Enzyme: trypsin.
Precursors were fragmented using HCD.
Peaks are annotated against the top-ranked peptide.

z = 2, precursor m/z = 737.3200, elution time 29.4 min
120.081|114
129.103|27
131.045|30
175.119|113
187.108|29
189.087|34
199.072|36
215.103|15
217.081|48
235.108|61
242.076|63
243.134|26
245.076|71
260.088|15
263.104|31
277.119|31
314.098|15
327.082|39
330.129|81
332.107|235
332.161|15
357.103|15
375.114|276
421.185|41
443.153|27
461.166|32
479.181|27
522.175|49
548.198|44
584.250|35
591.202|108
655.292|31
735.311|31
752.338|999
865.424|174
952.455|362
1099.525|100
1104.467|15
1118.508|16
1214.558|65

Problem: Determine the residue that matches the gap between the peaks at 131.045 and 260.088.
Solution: The residue mass of glutamate (E) is 129.043, which matches the gap of 129.043.

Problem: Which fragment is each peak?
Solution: y1+ 175.119 | y3+ 421.185 | y4+ 584.250 | y5+ 655.292 | y6+ 752.338 | y7+ 865.424 | y8+ 952.455 | y9+ 1099.525 | y10+ 1214.558 | b1+ 131.045 | b2+ 260.088 | b3+ 375.114 | y6-NH3+ 735.311 | b2-H2O+ 242.076 | b3-H2O+ 357.103 | b5-H2O+ 591.202 | int. ED-CO 217.081 | int. FS 235.108 | int. ED 245.076 | int. DF 263.104 | int. PAY 332.161 | int. EDFS 479.181 | immonium F 120.081

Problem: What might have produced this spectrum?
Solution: {"[+43.0058]-SEDFSLPAYMDR": "99%"}